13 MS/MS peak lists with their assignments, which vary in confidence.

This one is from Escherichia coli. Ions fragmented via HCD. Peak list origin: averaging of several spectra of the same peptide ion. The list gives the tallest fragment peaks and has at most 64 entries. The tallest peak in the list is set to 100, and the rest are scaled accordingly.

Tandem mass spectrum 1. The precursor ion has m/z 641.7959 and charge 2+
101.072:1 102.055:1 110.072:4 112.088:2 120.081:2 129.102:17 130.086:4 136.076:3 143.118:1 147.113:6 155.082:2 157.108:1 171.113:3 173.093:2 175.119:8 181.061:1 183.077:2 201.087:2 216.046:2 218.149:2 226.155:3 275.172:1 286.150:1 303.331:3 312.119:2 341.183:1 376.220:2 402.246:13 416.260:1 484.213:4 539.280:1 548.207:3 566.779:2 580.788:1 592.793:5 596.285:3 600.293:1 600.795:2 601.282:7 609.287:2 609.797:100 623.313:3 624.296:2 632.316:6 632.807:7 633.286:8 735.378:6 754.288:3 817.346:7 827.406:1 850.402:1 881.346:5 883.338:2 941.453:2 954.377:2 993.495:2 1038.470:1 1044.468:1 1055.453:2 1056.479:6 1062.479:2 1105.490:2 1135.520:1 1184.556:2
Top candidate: RM[Oxidation]EDAFDVQR
Confidence: very likely, 90%
Modified residues: oxidation on M2
Protein: Ribosomal RNA large subunit methyltransferase K/L (rlmL, P75864)
Species: Escherichia coli
Residues whose order the peaks leave open: R1-E3, A5-D7, V8-Q9
Fragment assignments: 101.07 is imm Q, 102.06 is imm E, 112.09 is imm R-17, 120.08 is imm F, 157.11 is y1-18, 175.12 is y1, 286.15 is y2-17, 402.25 is y3, 484.21 is b4-64, 609.80 is precursor-64(2+), 633.29 is precursor-17(2+), 735.38 is y6, 817.35 is b7-64, 850.40 is y7, 881.35 is b7, 1044.47 is b9-64, 1062.48 is y9-64

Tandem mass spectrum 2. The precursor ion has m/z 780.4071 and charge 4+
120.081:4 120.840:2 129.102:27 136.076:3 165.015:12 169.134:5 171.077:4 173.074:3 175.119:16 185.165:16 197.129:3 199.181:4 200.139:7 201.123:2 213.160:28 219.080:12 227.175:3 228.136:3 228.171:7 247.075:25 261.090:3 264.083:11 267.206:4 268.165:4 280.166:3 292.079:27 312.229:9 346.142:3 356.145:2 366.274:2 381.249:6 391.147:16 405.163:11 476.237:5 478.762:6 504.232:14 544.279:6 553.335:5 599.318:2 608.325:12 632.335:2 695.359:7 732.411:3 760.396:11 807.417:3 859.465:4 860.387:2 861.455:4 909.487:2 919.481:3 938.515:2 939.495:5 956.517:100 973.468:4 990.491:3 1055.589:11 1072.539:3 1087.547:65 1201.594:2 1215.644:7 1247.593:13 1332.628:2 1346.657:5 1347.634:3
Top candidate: RFLLANLN[Deamidated]GFDPAKDMVKPEEMVVLDR
Confidence: toss-up, 55%
Other candidates: RFLLAN[Deamidated]LNGFDPAKDMVKPEEMVVLDR, long shot, 5%
The peaks do not settle the modification site.
Fragment assignments for the first candidate: 120.08 is imm F, 175.12 is y1, 312.23 is int(VVL), 346.14 is int(DMV), 356.15 is int(PEE), 544.28 is y9(2+), 599.32 is y10-18(2+), 608.33 is y10(2+), 732.41 is y6, 861.46 is y7, 973.47 is y8-17, 990.49 is y8, 1087.55 is y9, 1215.64 is y10

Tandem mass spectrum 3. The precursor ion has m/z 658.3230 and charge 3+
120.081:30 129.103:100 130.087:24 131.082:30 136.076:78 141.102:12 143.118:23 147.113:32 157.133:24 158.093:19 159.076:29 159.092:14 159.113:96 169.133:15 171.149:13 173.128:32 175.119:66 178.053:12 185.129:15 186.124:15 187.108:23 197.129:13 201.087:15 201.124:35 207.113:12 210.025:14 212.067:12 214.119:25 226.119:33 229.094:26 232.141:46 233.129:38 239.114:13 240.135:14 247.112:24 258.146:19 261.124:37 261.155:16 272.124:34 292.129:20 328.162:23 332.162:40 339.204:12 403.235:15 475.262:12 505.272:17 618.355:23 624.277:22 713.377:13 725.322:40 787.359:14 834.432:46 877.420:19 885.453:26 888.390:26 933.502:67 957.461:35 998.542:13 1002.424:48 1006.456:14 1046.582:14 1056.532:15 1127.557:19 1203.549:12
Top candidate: SAVNN[Deamidated]VPYAVGINNHMGSK
Confidence: toss-up, 50%
Other candidates: SAVN[Deamidated]NVPYAVGINNHMGSK, toss-up, 40%
The peaks do not settle the modification site.
Protein: Uncharacterized protein YibQ (yibQ, P37691)
Species: Escherichia coli
Fragment assignments for the first candidate: 129.10 is y1-18, 130.09 is y1-17, 131.08 is a2, 136.08 is imm Y, 147.11 is y1, 159.08 is b2, 240.14 is b3-18, 258.15 is b3, 787.36 is y7, 957.46 is y9, 1056.53 is y10, 1127.56 is y11

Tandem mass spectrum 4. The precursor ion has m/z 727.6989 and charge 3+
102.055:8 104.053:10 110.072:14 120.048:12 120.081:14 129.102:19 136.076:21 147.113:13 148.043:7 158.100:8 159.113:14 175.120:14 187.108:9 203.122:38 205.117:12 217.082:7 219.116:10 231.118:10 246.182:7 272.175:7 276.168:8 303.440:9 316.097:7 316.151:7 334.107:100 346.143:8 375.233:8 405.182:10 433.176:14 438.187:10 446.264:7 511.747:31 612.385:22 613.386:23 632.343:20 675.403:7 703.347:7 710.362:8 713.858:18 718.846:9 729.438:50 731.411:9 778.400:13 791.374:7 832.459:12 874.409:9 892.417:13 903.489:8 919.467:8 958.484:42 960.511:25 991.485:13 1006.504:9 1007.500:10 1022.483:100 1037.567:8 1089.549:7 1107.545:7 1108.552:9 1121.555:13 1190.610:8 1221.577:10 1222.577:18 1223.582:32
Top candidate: SPSGHPVETVTEGATVWAEVK
Confidence: near certain, 99%
Modified residues: none
Residues whose order the peaks leave open: S1-E8, A18-E19
Fragment assignments: 102.06 is imm E, 110.07 is imm H, 129.10 is y1-18, 147.11 is y1, 246.18 is y2, 446.26 is y4, 632.34 is y5, 731.41 is y6, 791.37 is b8, 832.46 is y7, 874.41 is b9-18, 892.42 is b9, 903.49 is y8, 960.51 is y9, 991.49 is b10, 1089.55 is y10, 1190.61 is y11, 1221.58 is b12

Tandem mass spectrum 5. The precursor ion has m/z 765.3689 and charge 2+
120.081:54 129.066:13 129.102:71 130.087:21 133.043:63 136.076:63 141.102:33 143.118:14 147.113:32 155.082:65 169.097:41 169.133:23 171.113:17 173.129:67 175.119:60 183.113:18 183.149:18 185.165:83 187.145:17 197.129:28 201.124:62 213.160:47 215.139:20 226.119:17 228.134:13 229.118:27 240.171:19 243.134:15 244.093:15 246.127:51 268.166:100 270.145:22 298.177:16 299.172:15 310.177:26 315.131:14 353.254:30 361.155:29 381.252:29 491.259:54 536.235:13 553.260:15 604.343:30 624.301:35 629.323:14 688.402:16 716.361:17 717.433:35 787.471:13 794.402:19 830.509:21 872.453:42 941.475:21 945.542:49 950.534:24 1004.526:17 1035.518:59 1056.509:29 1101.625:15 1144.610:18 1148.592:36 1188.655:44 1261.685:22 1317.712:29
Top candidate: SIC[Carbamidomethyl]LN[Deamidated]FGIAQDYK
Confidence: near certain, 99%
Modified residues: carbamidomethylation on C3 and deamidation on N5
Protein: Glutamine--tRNA ligase (glnS, P00962)
Species: Escherichia coli
Residues whose order the peaks leave open: S1-I2, G7-I8, Q10-D11
Fragment assignments: 120.08 is imm F, 129.10 is y1-18, 130.09 is y1-17, 133.04 is imm C(cam), 136.08 is imm Y, 147.11 is y1, 173.13 is a2, 183.11 is b2-18, 201.12 is b2, 310.18 is y2, 315.13 is int(AQD), 361.16 is b3, 536.24 is y4-17, 553.26 is y4, 624.30 is y5, 794.40 is y7, 941.48 is y8, 1056.51 is y9

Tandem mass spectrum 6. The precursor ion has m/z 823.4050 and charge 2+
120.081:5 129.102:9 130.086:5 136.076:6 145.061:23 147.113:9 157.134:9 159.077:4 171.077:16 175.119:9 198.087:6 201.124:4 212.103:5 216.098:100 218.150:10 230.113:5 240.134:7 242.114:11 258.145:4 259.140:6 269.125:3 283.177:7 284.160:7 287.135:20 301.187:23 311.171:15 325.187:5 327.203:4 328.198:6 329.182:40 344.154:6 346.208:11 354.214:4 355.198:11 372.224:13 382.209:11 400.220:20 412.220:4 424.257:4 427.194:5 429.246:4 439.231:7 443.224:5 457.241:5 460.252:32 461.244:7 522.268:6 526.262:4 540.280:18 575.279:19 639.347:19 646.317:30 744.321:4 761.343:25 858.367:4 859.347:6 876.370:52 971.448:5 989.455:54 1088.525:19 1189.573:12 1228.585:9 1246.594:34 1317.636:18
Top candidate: SGALAGTVLN[Deamidated]DAN[Deamidated]NQAK
Confidence: likely, 65%
Other candidates: SGALAGTVLN[Deamidated]DANN[Deamidated]QAK, long shot, 30%
The peaks do not settle the modification site.
Protein: D-galactose/methyl-galactoside binding periplasmic protein MglB (mglB, P0AEE5)
Species: Escherichia coli
Fragment assignments for the first candidate: 129.10 is y1-18, 130.09 is y1-17, 145.06 is b2, 147.11 is y1, 159.08 is int(GT), 198.09 is b3-18, 201.12 is y2-17, 212.10 is int(AGT-18), 216.10 is b3, 218.15 is y2, 230.11 is int(AGT), 240.13 is int(GTV-18), 258.15 is int(GTV), 301.19 is a4, 311.17 is b4-18, 328.20 is y3-18, 329.18 is b4, 346.21 is y3, 372.22 is a5, 382.21 is b5-18, 400.22 is b5, 429.25 is a6, 439.23 is b6-18, 443.22 is y4-17, 457.24 is b6, 460.25 is y4, 540.28 is b7-18, 575.28 is y5, 639.35 is b8-18, 646.32 is y6, 744.32 is y7-17, 761.34 is y7, 858.37 is y8-18, 859.35 is y8-17, 876.37 is y8, 971.45 is y9-18, 989.46 is y9, 1088.53 is y10, 1189.57 is y11, 1228.59 is y12-18, 1246.59 is y12, 1317.64 is y13

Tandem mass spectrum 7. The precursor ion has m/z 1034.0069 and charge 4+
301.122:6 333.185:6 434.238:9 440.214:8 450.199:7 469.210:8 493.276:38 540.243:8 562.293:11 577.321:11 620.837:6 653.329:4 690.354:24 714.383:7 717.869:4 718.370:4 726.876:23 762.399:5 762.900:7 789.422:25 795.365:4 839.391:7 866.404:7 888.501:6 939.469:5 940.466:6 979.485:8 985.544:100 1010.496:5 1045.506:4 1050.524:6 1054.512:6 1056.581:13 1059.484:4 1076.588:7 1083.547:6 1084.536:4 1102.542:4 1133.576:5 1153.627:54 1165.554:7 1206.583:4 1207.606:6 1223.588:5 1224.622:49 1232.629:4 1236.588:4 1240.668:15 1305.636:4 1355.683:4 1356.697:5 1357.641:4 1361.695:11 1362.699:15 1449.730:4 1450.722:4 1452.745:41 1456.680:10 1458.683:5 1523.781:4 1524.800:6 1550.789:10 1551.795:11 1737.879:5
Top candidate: SKPVSTNPENVAPQTPEQN[Deamidated]AIADGYAPDSPAPVVQQTSAR
Confidence: near certain, 98%
Modified residues: deamidation on N19
Protein: Outer membrane protein TolC (tolC, P02930)
Species: Escherichia coli
Residues whose order the peaks leave open: S1-N7, P8-E9, V11-A12, P13-Q14, P16-N19, A20-I21, A22-Y25, S38-R40
Fragment assignments: 333.19 is y3, 434.24 is y4, 440.21 is int(PENV), 493.28 is y9(2+), 562.29 is y5, 577.32 is y11(2+), 620.84 is y12(2+), 690.35 is y6, 714.38 is b7, 717.87 is y14-18(2+), 718.37 is y14-17(2+), 726.88 is y14(2+), 762.40 is y15(2+), 762.90 is y15(2+) 13C, 789.42 is y7, 888.50 is y8, 940.47 is b9, 985.54 is y9, 1010.50 is b19(2+), 1054.51 is b10, 1056.58 is y10, 1102.54 is b21(2+), 1207.61 is b12-17, 1224.62 is b12, 1240.67 is y12, 1305.64 is b25(2+), 1355.68 is y13, 1356.70 is y13 13C, 1449.73 is b14, 1450.72 is b14 13C, 1452.75 is y14, 1523.78 is y15, 1524.80 is y15 13C, 1550.79 is b15, 1551.80 is b15 13C

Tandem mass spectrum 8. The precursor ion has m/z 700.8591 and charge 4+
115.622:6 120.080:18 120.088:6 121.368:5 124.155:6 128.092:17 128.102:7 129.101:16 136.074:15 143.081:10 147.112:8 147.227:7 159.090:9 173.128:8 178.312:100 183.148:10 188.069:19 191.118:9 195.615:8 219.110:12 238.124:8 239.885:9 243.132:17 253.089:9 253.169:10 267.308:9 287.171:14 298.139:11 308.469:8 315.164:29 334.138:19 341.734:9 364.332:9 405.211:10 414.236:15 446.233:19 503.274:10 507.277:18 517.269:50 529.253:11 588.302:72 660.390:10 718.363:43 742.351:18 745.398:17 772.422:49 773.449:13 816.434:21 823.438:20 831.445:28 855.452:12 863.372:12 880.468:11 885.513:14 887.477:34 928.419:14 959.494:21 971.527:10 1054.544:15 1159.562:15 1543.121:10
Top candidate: SGGLVVNDIAQLAGM[Oxidation]SEQEIALAAEAAR
Confidence: very likely, 90%
Modified residues: oxidation on M15
Protein: Dipeptidyl carboxypeptidase (dcp, P24171)
Species: Escherichia coli
Residues whose order the peaks leave open: S1-L4, V6-D8, A10-Q11, L12-E19, A21-L22, E25-R28
Fragment assignments: 287.17 is a4, 315.16 is b4, 414.24 is b5, 446.23 is y4, 517.27 is y5, 588.30 is y6, 742.35 is b8, 772.42 is y8, 855.45 is b9, 885.51 is y9, 1054.54 is b11

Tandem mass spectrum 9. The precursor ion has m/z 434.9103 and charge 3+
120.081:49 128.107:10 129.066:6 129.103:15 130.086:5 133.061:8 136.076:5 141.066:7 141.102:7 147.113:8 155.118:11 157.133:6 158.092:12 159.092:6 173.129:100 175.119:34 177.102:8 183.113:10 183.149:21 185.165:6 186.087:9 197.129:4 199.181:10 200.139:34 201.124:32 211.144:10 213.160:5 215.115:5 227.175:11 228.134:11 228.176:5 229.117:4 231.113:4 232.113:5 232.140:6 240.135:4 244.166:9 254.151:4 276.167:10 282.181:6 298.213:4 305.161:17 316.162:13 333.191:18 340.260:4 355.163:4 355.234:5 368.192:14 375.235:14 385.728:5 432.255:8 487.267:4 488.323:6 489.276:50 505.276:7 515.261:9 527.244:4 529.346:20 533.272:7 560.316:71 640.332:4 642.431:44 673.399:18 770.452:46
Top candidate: SIAGGFPLAGVTGR
Confidence: near certain, 99%
Modified residues: none
Protein: 4-aminobutyrate aminotransferase GabT (gabT, P22256)
Species: Escherichia coli
Residues whose order the peaks leave open: S1-I2, A3-F6
Fragment assignments: 120.08 is imm F, 129.07 is int(AG), 158.09 is y1-17, 173.13 is a2, 175.12 is y1, 183.11 is b2-18, 183.15 is int(PL-28), 186.09 is int(AGG), 201.12 is b2, 211.14 is int(PL), 215.12 is y2-17, 228.13 is int(AGV), 232.14 is y2, 244.17 is a3, 254.15 is b3-18, 282.18 is int(PLA), 316.16 is y3-17, 333.19 is y3, 368.19 is b5-18, 385.73 is y8(2+), 432.26 is y4, 489.28 is y5, 505.28 is a6, 515.26 is b6-18, 533.27 is b6, 560.32 is y6, 673.40 is y7, 770.45 is y8

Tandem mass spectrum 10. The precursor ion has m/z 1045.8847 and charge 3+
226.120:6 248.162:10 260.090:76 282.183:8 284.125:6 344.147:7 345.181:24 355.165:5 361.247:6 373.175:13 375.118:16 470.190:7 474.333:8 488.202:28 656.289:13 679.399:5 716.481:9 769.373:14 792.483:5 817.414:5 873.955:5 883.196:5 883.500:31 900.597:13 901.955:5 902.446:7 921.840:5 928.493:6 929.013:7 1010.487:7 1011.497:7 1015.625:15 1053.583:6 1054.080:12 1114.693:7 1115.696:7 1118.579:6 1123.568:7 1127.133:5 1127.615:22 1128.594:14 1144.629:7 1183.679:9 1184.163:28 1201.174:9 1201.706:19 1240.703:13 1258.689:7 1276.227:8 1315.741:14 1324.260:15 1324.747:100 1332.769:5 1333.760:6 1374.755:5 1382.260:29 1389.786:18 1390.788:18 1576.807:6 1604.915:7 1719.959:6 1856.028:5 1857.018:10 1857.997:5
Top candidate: SGDIDPAIIFHLHDTLGMSVDAIN[Deamidated]KLLTK
Confidence: near certain, 99%
Modified residues: deamidation on N24
Protein: Acetate kinase (ackA, P0A6A3)
Species: Escherichia coli
Residues whose order the peaks leave open: S1-D3, H11-L12, T15-L16, M18-S19, V20-K25, T28-K29
Fragment assignments: 248.16 is y2, 260.09 is b3, 282.18 is int(PAI), 284.13 is int(DPA), 344.15 is int(DID), 345.18 is a4, 355.17 is b4-18, 361.25 is y3, 373.18 is b4, 470.19 is b5-18, 474.33 is y4, 488.20 is b5, 656.29 is b7, 679.40 is int(PAIIFH), 769.37 is b8, 901.96 is b17(2+), 902.45 is b17(2+) 13C, 929.01 is y17(2+), 1011.50 is b10-18, 1054.08 is y19(2+), 1115.70 is y10, 1118.58 is y20-18(2+), 1127.62 is y20(2+), 1184.16 is y21(2+), 1240.70 is y22(2+), 1276.23 is y23(2+), 1315.74 is y12-18, 1324.75 is y24(2+), 1333.76 is y12, 1382.26 is y25(2+), 1390.79 is y13, 1604.92 is y15, 1719.96 is y16, 1857.02 is y17, 1858.00 is y17 13C

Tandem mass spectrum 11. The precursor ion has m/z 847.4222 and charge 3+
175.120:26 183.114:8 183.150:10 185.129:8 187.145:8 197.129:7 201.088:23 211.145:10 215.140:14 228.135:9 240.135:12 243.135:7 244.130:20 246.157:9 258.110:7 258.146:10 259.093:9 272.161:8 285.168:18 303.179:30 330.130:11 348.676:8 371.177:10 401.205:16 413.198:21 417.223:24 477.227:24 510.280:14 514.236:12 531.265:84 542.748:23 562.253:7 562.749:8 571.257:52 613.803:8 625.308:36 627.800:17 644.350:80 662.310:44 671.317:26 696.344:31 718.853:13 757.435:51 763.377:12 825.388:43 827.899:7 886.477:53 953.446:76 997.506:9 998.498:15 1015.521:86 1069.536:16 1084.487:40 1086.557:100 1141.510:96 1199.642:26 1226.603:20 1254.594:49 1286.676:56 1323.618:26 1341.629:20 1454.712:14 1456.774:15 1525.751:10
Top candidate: RGAPQDAEQMGISLAEELLNNGAR
Confidence: near certain, 99%
Modified residues: none
Protein: Porphobilinogen deaminase (hemC, P06983)
Species: Escherichia coli
Residues whose order the peaks leave open: R1-A3, P4-Q5
Fragment assignments: 175.12 is y1, 185.13 is int(LA), 201.09 is int(AE), 215.14 is int(EL-28), 228.14 is int(LN), 240.14 is int(GIS-18), 243.14 is int(EL), 246.16 is y2, 258.11 is int(EQ), 258.15 is int(GIS), 259.09 is int(EE), 272.16 is int(SLA), 285.17 is b3, 303.18 is y3, 330.13 is int(AEE), 348.68 is b7(2+), 401.21 is int(SLAE), 413.20 is b8(2+), 417.22 is y4, 477.23 is b9(2+), 510.28 is b5, 514.24 is y5-17, 531.27 is y5, 542.75 is b10(2+), 562.25 is b11-18(2+), 562.75 is b11-17(2+), 571.26 is b11(2+), 625.31 is b6, 627.80 is b12(2+), 644.35 is y6, 662.31 is b13-18(2+), 671.32 is b13(2+), 696.34 is b7, 718.85 is b14-18(2+), 757.44 is y7, 763.38 is b15(2+), 825.39 is b8, 827.90 is b16(2+), 886.48 is y8, 953.45 is b9, 997.51 is y9-18, 998.50 is y9-17, 1015.52 is y9, 1069.54 is y10-17, 1084.49 is b10, 1086.56 is y10, 1141.51 is b11, 1199.64 is y11, 1226.60 is a12, 1254.59 is b12, 1286.68 is y12, 1323.62 is b13-18, 1341.63 is b13, 1454.71 is b14, 1456.77 is y14, 1525.75 is b15

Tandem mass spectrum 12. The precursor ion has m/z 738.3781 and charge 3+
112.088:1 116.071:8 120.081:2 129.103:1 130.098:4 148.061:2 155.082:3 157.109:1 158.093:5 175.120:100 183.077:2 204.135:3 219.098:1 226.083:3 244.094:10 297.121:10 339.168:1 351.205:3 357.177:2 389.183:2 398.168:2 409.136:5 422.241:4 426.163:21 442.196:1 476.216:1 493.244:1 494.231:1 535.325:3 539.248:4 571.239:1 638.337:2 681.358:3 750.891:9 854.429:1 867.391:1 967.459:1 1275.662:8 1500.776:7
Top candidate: unassigned

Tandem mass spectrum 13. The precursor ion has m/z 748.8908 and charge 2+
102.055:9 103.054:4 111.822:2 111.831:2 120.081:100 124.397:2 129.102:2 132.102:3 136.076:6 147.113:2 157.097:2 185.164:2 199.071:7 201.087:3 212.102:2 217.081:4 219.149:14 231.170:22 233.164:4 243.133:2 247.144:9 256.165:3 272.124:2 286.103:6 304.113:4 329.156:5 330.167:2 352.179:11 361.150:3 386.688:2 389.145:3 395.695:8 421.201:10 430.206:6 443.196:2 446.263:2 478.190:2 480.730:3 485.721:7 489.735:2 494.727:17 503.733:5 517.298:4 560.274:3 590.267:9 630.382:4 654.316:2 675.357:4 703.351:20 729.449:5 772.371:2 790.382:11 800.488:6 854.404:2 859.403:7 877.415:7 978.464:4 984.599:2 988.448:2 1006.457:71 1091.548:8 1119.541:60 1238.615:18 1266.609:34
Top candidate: RGDNFISSELFVL
Confidence: near certain, 99%
Modified residues: none
Protein: Chaperone protein ClpB (clpB, P63284)
Species: Escherichia coli
Residues whose order the peaks leave open: R1-D3
Fragment assignments: 102.06 is imm E, 120.08 is imm F, 132.10 is y1, 199.07 is int(SE-18), 217.08 is int(SE), 219.15 is int(FV-28), 231.17 is y2, 243.13 is int(EL), 247.14 is int(FV), 286.10 is int(SSE-18), 304.11 is int(SSE), 329.16 is b3, 330.17 is int(SEL), 352.18 is b6(2+), 386.69 is b7-18(2+), 395.70 is b7(2+), 430.21 is b8-18(2+), 443.20 is b4, 494.73 is b9-18(2+), 503.73 is b9(2+), 560.27 is b10(2+), 590.27 is b5, 675.36 is a6, 703.35 is b6, 772.37 is b7-18, 790.38 is b7, 859.40 is b8-18, 877.42 is b8, 978.46 is a9, 988.45 is b9-18, 1006.46 is b9, 1091.55 is a10, 1119.54 is b10, 1238.62 is a11, 1266.61 is b11